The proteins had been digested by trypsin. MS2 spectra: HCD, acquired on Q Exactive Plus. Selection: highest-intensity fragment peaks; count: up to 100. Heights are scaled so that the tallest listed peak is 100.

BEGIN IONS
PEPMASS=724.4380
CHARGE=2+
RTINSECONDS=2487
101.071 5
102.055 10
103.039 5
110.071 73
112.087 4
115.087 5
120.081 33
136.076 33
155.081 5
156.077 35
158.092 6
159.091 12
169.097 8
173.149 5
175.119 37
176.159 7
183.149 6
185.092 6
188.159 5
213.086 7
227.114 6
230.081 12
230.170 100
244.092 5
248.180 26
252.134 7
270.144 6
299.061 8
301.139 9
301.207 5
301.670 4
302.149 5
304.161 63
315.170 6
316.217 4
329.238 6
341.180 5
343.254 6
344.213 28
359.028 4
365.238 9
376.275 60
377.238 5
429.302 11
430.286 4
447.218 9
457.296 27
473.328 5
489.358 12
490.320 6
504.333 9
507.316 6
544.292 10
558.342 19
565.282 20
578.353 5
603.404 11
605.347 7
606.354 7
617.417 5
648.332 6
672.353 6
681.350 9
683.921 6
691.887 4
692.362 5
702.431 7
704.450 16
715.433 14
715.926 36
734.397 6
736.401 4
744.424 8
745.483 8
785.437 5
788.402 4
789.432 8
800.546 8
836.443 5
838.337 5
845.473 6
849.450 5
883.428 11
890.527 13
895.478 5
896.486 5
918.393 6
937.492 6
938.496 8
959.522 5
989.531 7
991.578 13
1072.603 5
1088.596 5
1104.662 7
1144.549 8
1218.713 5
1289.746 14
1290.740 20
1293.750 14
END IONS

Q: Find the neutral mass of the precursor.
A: The expression (m/z − 1.00728) × 2 evaluates to 1446.861 Da.

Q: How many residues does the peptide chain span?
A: 8 amino acid residues.

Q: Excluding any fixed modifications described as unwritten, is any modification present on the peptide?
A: Yes, the peptide bears a TMT 6/10/11-plex tag on the N-terminus and a TMT 6/10/11-plex tag on K8.

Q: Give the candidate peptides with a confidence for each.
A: (+229.16)-NLTWTNLK(+229.16) [0.99]

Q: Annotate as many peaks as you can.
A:
- 159.091: W immonium
- 230.170: tag ion
- 316.217: a1
- 344.213: b1
- 376.275: y1
- 429.302: a2
- 457.296: b2
- 489.358: y2
- 558.342: b3
- 603.404: y3
- 704.450: y4
- 715.433: precursor-H2O++
- 715.926: precursor-NH3++
- 744.424: b4
- 845.473: b5
- 890.527: y5
- 959.522: b6
- 991.578: y6
- 1072.603: b7
- 1104.662: y7

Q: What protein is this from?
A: C4-dicarboxylate ABC transporter permease (DQK91_16200, A0A6P1ZH75), residues 276 to 283.

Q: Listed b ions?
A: b1, b2, b3, b4, b5, b6 and b7.